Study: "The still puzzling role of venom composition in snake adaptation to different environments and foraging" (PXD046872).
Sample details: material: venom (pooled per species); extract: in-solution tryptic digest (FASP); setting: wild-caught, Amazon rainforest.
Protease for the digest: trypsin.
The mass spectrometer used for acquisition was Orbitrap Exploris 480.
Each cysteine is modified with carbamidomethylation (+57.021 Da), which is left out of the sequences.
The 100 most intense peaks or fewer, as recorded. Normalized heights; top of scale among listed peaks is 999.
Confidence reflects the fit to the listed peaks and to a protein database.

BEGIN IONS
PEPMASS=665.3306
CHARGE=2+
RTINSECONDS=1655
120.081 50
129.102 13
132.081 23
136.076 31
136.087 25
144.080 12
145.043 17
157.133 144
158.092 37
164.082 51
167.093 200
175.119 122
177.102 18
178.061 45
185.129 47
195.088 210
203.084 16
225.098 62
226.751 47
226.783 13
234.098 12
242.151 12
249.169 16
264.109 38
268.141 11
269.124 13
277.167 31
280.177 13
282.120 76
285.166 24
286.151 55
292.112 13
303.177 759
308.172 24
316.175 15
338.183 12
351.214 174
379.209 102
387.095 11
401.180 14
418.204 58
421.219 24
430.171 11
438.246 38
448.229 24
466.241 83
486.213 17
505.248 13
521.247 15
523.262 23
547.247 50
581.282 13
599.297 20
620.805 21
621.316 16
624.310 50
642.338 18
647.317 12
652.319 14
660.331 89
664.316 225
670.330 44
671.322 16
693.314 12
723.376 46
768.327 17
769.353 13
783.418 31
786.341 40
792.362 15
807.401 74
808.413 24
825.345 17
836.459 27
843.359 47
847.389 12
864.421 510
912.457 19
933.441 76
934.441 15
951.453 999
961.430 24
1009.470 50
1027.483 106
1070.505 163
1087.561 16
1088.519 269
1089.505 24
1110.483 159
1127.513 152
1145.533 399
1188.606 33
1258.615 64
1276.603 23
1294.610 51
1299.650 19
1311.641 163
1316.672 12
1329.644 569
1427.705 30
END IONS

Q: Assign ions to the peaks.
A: 175.119 is y1 +R | 303.177 is y2 +Q | 418.204 is y3 +D | 547.247 is y4 +E | 660.331 is y5 +L | 807.401 is y6 +F | 864.421 is y7 +G | 951.453 is y8 +S | 1088.519 is y9 +H | 1145.533 is y10 +G | 1258.615 is y11 +L | 185.129 is b2 +AL | 242.151 is b3 +G | 379.209 is b4 +H | 466.241 is b5 +S | 523.262 is b6 +G | 670.330 is b7 +F | 783.418 is b8 +L | 912.457 is b9 +E | 1027.483 is b10 +D | 158.092 is y1-17 | 285.166 is y2-18 | 286.151 is y2-17 | 401.180 is y3-17 | 847.389 is y7-17 | 933.441 is y8-18 | 1070.505 is y9-18 | 1127.513 is y10-18 | 620.805 is y11-18^2 | 448.229 is b5-18 | 505.248 is b6-18 | 652.319 is b7-18 | 1009.470 is b10-18 | 157.133 is a2 | 351.214 is a4 | 438.246 is a5 | 642.338 is a7 | 167.093 is int. GH-28 | 195.088 is int. GH | 225.098 is int. HS | 264.109 is int. GHS-18 | 282.120 is int. GHS | 308.172 is int. LGH | 120.081 is imm. F | 934.441 is y8-18+i

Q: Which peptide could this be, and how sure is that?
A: ALGHSGFLEDQR
Reliability: 99%

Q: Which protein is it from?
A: Snake venom 5'-nucleotidase (A0A1L8D667, Bothrops atrox), residues 204 to 215.

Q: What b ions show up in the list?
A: b2, b3, b4, b5, b6, b7, b8, b9 and b10.

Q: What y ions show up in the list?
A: y1, y2, y3, y4, y5, y6, y7, y8, y9, y10 and y11.